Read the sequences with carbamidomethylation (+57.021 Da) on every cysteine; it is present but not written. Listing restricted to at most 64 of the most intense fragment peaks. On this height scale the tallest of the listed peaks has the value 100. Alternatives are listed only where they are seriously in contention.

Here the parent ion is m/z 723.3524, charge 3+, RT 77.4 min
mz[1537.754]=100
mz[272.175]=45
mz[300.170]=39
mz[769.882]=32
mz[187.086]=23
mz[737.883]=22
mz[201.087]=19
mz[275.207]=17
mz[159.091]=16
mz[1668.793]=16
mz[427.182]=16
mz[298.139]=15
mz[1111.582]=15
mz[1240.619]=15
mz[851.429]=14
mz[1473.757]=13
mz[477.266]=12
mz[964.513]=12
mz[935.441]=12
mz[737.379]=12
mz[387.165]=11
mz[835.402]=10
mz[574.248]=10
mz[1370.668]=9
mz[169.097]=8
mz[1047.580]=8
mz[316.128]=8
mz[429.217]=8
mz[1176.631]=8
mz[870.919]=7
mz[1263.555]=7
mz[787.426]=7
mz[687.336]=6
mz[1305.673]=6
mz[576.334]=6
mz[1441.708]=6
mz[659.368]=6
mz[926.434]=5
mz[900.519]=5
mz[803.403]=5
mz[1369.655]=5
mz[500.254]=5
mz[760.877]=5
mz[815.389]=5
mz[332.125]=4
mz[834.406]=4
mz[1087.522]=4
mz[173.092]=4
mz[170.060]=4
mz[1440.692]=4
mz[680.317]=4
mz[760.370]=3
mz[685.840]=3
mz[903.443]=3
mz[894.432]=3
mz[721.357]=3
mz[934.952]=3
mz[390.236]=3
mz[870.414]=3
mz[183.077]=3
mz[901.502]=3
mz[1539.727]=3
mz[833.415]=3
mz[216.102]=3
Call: LWEAMPAEEFIQM[+15.9949]VSDKK
Assignment confidence: 99%
Mass error: +1.1 ppm | Explained intensity: 75% | Cleavages seen: 14 of 17 | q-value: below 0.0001 | Residues the ladder does not order: L1-W2, Q12-M13
Interpreted peaks:
mz[1537.754]=100 <y13>
mz[272.175]=45 <a2>
mz[300.170]=39 <b2>
mz[769.882]=32 <unassigned>
mz[187.086]=23 <unassigned>
mz[737.883]=22 <unassigned>
mz[201.087]=19 <int EA>
mz[275.207]=17 <y2>
mz[159.091]=16 <Imm-W>
mz[1668.793]=16 <y14>
mz[427.182]=16 <int PAEE>
mz[298.139]=15 <int PAE>
mz[1111.582]=15 <y9>
mz[1240.619]=15 <y10>
mz[851.429]=14 <y7>
mz[1473.757]=13 <y13-CH4SO>
mz[477.266]=12 <y4>
mz[964.513]=12 <y8>
mz[935.441]=12 <unassigned>
mz[737.379]=12 <unassigned>
mz[387.165]=11 <int WEA>
mz[835.402]=10 <unassigned>
mz[574.248]=10 <int PAEEF>
mz[1370.668]=9 <unassigned>
mz[169.097]=8 <int PA>
mz[1047.580]=8 <y9-CH4SO>
mz[316.128]=8 <int WE>
mz[429.217]=8 <b3>
mz[1176.631]=8 <y10-CH4SO>
mz[870.919]=7 <unassigned>
mz[1263.555]=7 <unassigned>
mz[787.426]=7 <y7-CH4SO>
mz[687.336]=6 <int PAEEFI>
mz[1305.673]=6 <y11-CH4SO>
mz[576.334]=6 <y5>
mz[1441.708]=6 <y12 isotope>
mz[659.368]=6 <y6-CH4SO>
mz[926.434]=5 <y16-NH3(2+)>
mz[900.519]=5 <y8-CH4SO>
mz[803.403]=5 <unassigned>
mz[1369.655]=5 <y11>
mz[500.254]=5 <b4>
mz[760.877]=5 <y13-NH3(2+)>
mz[815.389]=5 <unassigned>
mz[332.125]=4 <int EAM>
mz[834.406]=4 <y7-NH3>
mz[1087.522]=4 <unassigned>
mz[173.092]=4 <int EA-CO>
mz[170.060]=4 <unassigned>
mz[1440.692]=4 <y12>
mz[680.317]=4 <unassigned>
mz[760.370]=3 <y13-H2O(2+)>
mz[685.840]=3 <unassigned>
mz[903.443]=3 <unassigned>
mz[894.432]=3 <unassigned>
mz[721.357]=3 <unassigned>
mz[934.952]=3 <y16(2+)>
mz[390.236]=3 <y3>
mz[870.414]=3 <y15(2+)>
mz[183.077]=3 <int EA-H2O>
mz[901.502]=3 <unassigned>
mz[1539.727]=3 <unassigned>
mz[833.415]=3 <y7-H2O>
mz[216.102]=3 <unassigned>

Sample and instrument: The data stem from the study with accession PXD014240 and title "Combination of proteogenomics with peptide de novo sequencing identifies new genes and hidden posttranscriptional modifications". Origin (species): Sordaria macrospora. The sample: strain: R19027 (wild type); genotype: wild type; genome: PRJNA391581; material: mycelium; time: 7 days; medium: BMM liquid medium; method: trypsin digestion, pH 8. Digest: trypsin.